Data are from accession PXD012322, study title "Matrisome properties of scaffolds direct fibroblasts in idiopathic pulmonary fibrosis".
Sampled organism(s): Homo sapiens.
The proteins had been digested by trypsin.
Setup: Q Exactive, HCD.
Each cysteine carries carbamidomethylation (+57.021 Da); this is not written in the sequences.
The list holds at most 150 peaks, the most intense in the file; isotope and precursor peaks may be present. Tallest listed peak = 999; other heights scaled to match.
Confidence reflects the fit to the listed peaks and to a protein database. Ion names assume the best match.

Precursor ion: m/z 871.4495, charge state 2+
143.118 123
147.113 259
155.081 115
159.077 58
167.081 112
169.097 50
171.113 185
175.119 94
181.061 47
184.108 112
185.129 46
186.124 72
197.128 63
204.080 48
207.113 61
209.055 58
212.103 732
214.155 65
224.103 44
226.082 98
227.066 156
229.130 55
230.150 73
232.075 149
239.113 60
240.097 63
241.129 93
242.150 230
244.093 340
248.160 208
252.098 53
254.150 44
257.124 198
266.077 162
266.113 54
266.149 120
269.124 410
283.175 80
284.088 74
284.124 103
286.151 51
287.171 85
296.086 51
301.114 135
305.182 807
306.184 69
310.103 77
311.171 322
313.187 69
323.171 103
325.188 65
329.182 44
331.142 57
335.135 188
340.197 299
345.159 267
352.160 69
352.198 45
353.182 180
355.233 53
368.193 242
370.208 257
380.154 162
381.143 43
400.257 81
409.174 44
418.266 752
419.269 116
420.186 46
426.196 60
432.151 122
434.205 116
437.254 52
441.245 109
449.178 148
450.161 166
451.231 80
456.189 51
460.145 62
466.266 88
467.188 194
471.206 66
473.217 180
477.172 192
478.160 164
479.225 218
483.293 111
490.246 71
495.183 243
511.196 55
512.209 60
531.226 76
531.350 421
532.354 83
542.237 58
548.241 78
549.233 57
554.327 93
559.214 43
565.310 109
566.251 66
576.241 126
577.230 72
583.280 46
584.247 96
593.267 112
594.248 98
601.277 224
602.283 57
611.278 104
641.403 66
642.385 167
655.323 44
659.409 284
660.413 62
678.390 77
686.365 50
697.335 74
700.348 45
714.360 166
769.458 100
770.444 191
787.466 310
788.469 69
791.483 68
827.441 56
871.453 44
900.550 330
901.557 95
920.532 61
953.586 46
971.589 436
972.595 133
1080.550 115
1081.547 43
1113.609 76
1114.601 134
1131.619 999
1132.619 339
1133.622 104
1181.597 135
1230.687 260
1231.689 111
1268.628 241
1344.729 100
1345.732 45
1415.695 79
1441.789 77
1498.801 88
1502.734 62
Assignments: y1 147.113 | y2 248.160 | y3 305.182 | y4 418.266 | y5 531.350 | y6 659.409 | y7 787.466 | y8 900.550 | y9 971.589 | y10 1131.619 | y11 1230.687 | y12 1344.729 | y13 1441.789 | y14 1498.801 | b2 244.093 | b3 301.114 | b5 512.209 | b6 611.278 | y2-H2O 230.150 | y3-H2O 287.171 | y4-H2O 400.257 | y6-H2O 641.403 | y6-NH3 642.385 | y7-H2O 769.458 | y7-NH3 770.444 | y10-H2O 1113.609 | y10-NH3 1114.601 | b2-H2O 226.082 | b2-NH3 227.066 | b3-NH3 284.088 | b4-H2O 380.154 | b4-NH3 381.143 | b5-NH3 495.183 | b6-H2O 593.267 | b6-NH3 594.248 | a6 583.280 | precursor^2+ 871.453 | internal LG-CO 143.118 | internal GP 155.081 | internal GT 159.077 | internal LG 171.113 | internal PN-CO 184.108 | internal AL 185.129 | internal CA-CO 204.080 | internal PN 212.103 | internal LQ-CO 214.155 | internal QQ-CO 229.130 | internal CA 232.075 | internal LQ 242.150 | internal QQ 257.124 | internal GPN 269.124 | internal PNV 311.171 | internal ALQ 313.187 | internal VCA 331.142 | internal CAL 345.159 | internal QIL 355.233 | internal GPNV 368.193 | internal LQQ 370.208 | internal ALQQ 441.245 | internal PNVC 471.206 | internal CALQ 473.217 | internal LQQI 483.293 | internal PNVCA 542.237 | internal PNVCAL 655.323 | y3 isotope 306.184 | y4 isotope 419.269 | y5 isotope 532.354 | y6 isotope 660.413 | y7 isotope 788.469 | y8 isotope 901.557 | y9 isotope 972.595 | y10 isotope 1132.619 | y10 2nd isotope 1133.622 | y11 isotope 1231.689 | y12 isotope 1345.732
Top candidate: DQGPNVCALQQILGTK
Match confidence: 0.99
Formula: C73H124N22O25S
Error: +0.9 ppm
Bond coverage: 14 of 15
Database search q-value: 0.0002
From protein: Periostin (POSTN, Q15063)
Protein positions: 38-53
Organism: Homo sapiens